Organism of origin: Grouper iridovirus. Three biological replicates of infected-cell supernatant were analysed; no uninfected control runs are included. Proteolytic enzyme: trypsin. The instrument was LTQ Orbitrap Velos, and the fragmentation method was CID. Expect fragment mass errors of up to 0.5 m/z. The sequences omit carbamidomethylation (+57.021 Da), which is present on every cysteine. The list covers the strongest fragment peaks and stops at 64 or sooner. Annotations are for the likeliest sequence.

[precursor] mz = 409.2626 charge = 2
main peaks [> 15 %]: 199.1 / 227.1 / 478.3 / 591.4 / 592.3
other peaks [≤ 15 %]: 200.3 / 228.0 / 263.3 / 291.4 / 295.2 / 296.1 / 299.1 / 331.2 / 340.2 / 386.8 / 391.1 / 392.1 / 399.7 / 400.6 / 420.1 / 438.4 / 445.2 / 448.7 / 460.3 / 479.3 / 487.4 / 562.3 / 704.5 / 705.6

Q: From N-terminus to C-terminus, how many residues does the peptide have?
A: Its length is 7 residues.

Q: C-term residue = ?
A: K, lysine.

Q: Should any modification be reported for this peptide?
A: Modifications to report: none.

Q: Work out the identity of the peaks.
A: 331.2 y3 +SPK, 478.3 y4 +F, 591.4 y5 +I, 296.1 y5²⁺, 704.5 y6 +L, 227.1 b2 +LL, 340.2 b3 +I, 487.4 b4 +F, 460.3 y4-H2O, 199.1 a2, 479.3 y4 iso1, 592.3 y5 iso1, 705.6 y6 iso1

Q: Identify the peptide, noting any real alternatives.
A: LLIFSPK [0.98]

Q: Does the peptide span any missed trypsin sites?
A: No missed sites.

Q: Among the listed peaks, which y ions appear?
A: y3, y4, y5 and y6.

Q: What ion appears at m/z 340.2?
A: m/z 340.2 is labelled b3, which refers to the first 3 residues (LLI), charge 1+.